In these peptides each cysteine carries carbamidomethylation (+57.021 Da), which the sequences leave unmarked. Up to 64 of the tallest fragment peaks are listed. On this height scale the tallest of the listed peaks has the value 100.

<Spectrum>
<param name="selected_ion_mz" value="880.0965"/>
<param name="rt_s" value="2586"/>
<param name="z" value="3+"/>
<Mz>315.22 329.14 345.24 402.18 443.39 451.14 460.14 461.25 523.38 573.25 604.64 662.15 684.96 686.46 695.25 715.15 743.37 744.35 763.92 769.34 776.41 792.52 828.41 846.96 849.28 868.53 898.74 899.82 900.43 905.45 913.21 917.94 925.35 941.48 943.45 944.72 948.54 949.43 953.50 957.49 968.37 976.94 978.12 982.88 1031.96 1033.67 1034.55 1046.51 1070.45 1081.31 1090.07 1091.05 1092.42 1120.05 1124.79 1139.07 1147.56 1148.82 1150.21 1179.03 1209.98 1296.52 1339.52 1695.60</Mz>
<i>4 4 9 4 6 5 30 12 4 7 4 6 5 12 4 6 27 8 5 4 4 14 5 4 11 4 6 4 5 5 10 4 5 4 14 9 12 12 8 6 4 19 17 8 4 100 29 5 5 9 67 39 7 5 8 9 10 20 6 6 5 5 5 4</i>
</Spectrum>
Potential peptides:
- DAGVGFN[+0.9840]AATGEFVNMIEAGIIDPTK [98%]
Matched intensity: 57%
Cleavages seen: 14 of 25
Neutral mass: 2637.268 Da
Order taken from the database: D1-V4, G11-I17, P24-K26
Peak assignments:
- 345.24: y3+
- 460.14: y4+
- 461.25: y4+ M+1
- 573.25: y5+
- 662.15: b7+
- 686.46: y6+
- 743.37: y7+
- 744.35: y7+ M+1
- 905.45: b10+
- 913.21: b18++
- 917.94: y17++
- 943.45: y9+
- 948.54: b19++
- 953.50: y18++
- 976.94: b20++
- 1033.67: b21++
- 1046.51: y20++
- 1081.31: b22-H2O++
- 1090.07: b22++
- 1120.05: y21++
- 1147.56: b23++
- 1148.82: y22++
- 1695.60: b17+

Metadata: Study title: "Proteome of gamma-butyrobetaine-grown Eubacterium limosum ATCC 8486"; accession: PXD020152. Taxon: Eubacterium limosum. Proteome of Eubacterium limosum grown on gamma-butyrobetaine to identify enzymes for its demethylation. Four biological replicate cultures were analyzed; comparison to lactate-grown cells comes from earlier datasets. Sample conditions: strain: ATCC 8486; genome: CP019962.1; material: cells; treatment: gamma-butyrobetaine as growth substrate; dose: 50 mM; medium: defined anaerobic low salt medium. Proteins were subjected to digestion with trypsin. Tandem mass spectra were obtained on Orbitrap Fusion. Low-resolution MS/MS; allow 0.5 m/z on fragment masses.